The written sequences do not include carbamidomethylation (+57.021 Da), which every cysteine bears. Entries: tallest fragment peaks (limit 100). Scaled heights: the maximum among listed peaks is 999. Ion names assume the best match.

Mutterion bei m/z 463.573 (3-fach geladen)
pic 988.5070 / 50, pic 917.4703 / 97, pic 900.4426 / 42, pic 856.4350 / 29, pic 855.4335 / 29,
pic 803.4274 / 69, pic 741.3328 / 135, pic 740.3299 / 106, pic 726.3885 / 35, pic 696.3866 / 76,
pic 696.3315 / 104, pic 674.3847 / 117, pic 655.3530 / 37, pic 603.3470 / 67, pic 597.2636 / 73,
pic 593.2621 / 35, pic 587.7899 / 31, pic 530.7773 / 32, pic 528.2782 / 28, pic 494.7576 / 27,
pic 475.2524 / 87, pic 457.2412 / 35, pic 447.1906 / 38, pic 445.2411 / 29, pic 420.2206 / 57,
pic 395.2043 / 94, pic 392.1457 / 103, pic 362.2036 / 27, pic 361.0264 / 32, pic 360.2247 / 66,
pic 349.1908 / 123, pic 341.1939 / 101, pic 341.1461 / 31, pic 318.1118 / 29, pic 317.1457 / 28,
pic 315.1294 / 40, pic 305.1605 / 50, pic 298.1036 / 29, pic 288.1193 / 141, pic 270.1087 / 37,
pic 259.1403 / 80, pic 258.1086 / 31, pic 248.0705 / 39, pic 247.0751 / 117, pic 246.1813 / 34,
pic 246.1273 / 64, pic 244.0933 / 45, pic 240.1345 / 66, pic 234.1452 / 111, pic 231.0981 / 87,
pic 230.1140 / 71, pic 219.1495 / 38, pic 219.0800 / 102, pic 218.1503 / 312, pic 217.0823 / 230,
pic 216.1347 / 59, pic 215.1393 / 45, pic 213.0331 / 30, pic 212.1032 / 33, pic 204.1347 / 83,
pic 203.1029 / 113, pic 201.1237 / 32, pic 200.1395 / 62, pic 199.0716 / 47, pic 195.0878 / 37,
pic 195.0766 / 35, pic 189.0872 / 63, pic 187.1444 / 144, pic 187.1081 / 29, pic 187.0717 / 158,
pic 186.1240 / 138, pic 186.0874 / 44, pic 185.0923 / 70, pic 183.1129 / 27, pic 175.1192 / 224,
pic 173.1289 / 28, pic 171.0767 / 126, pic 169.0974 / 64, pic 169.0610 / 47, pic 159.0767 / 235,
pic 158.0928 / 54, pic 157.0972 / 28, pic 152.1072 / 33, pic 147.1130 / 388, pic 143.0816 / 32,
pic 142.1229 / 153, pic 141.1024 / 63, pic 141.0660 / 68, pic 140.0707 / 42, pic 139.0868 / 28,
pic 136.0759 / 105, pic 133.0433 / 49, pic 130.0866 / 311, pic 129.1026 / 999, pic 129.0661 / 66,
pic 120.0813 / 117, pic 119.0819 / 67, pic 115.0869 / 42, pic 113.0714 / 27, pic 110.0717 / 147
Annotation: y1 = 147.1130, y2 = 246.1813, y3 = 360.2247, y4 = 475.2524, y5 = 603.3470, y6 = 674.3847, y7 = 803.4274, y8 = 917.4703, y9 = 988.5070, y9²⁺ = 494.7576, y11²⁺ = 587.7899, b2 = 215.1393, y1-H2O = 129.1026, y1-NH3 = 130.0866, y4-H2O = 457.2412, y8-NH3 = 900.4426, a2 = 187.1444
Possible sequences:
* ITDAANEAKDNVK: 99%
Mods: none; Share of listed intensity explained: 30%; Backbone bonds with an ion: 10 of 12; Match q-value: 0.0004; Organism: Mus musculus
Likely co-fragmented peptide: EGVSCEASNIHGK, 3+, precursor 463.22. Ions: b2 = 187.0717, y2 = 204.1347, y3 = 341.1939, y6 = 655.3530, y7 = 726.3885, y8 = 855.4335

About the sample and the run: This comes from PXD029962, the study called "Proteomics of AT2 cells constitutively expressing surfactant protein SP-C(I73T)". The sample originates from Mus musculus. Conditions of this sample: strain: C57BL/6J; material: isolated lung alveolar type 2 cells; genotype: wild type (WT/CreERT). Proteolysis: trypsin. The fragmentation method was HCD, and the measurements were made on Q Exactive HF.